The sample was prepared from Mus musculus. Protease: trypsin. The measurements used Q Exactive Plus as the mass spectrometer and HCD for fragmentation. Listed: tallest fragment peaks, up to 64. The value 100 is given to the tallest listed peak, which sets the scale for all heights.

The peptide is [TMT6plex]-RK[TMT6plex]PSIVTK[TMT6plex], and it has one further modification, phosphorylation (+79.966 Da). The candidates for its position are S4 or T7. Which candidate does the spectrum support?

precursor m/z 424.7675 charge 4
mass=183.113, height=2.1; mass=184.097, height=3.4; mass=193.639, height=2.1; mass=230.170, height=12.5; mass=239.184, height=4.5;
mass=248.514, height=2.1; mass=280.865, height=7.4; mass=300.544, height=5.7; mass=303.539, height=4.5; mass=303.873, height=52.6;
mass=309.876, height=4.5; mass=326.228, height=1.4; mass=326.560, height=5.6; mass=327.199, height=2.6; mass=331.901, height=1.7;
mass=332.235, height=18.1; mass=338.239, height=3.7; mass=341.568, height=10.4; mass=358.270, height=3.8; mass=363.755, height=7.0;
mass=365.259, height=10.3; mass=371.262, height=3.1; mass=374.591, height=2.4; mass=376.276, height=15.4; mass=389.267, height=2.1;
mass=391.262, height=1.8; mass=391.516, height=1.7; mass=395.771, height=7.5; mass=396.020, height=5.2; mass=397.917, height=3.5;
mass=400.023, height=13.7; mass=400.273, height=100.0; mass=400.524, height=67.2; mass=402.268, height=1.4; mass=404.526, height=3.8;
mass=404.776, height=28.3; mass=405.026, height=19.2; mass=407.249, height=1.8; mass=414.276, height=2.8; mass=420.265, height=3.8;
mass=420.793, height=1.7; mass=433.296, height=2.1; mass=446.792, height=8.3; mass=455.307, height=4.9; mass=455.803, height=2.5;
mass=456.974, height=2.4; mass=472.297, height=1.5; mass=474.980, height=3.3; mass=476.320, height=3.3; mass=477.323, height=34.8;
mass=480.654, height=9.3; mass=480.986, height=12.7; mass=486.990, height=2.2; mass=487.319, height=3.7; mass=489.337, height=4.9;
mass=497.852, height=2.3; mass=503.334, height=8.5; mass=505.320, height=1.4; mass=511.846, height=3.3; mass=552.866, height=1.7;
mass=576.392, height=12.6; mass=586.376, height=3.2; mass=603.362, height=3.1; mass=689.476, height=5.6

The peptide is [TMT6plex]-RK[TMT6plex]PS[Phospho]IVTK[TMT6plex]; the site is S4. A modification at S4 accounts for y2+ at 477.323, y3+ at 576.392 and y4+ at 689.476, whereas one at T7 does not.

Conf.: secure
Explained peaks:
* 376.28 = y1+
* 477.32 = y2+
* 576.39 = y3+
* 689.48 = y4+
* 193.64 = b1++
* 248.51 = b2+++
* 420.79 = b3++
* 280.87 = b3+++
* 407.25 = b6+++
* 363.76 = b2-NH3++
* 455.31 = b4-H3PO4++
* 511.85 = b5-H3PO4++
* 400.27 = precursor-H3PO4++++
* 420.27 = precursor-H2O++++
* 230.17 = cleaved tag
* 400.52 = precursor-H3PO4++++ isotope